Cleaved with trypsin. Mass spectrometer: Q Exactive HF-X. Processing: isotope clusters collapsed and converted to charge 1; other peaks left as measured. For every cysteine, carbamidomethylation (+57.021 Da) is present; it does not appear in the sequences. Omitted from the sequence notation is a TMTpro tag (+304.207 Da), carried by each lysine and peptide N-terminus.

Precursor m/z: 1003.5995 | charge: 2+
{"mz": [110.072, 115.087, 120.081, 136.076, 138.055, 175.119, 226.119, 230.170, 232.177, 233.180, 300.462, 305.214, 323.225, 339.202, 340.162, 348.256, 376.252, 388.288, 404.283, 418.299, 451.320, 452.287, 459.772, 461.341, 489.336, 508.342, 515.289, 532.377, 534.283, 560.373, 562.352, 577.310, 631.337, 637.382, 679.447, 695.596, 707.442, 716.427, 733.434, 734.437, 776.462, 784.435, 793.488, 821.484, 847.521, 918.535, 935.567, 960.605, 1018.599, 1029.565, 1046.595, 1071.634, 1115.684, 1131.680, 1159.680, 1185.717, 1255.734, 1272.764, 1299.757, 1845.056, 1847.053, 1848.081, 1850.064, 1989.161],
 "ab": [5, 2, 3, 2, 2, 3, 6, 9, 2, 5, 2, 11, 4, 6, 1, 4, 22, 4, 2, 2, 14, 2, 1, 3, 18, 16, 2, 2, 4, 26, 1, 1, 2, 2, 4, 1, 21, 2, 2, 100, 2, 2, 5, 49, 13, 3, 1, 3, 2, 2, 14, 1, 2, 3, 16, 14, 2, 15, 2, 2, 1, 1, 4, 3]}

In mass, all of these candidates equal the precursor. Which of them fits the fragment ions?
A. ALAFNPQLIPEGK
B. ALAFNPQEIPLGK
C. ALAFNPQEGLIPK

Answer: A

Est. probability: 99%
Fragment assignments: imm(F) at 120.08; internal PQ at 226.12; tag ion at 305.21; internal PQL at 339.20; internal NPQ at 340.16; a(1) at 348.26; b(1) at 376.25; y(1) at 451.32; internal PQLI at 452.29; a(2) at 461.34; b(2) at 489.34; y(2) at 508.34; a(3) at 532.38; b(3) at 560.37; y(3) at 637.38; a(4) at 679.45; b(4) at 707.44; y(4)-18 at 716.43; y(4) at 734.44; a(5) at 793.49; b(5) at 821.48; y(5) at 847.52; b(6) at 918.54; y(6) at 960.61; a(7) at 1018.60; b(7)-17 at 1029.57; b(7) at 1046.60; y(7)-17 at 1071.63; a(8) at 1131.68; b(8) at 1159.68; y(8) at 1185.72; b(9)-17 at 1255.73; b(9) at 1272.76; y(9) at 1299.76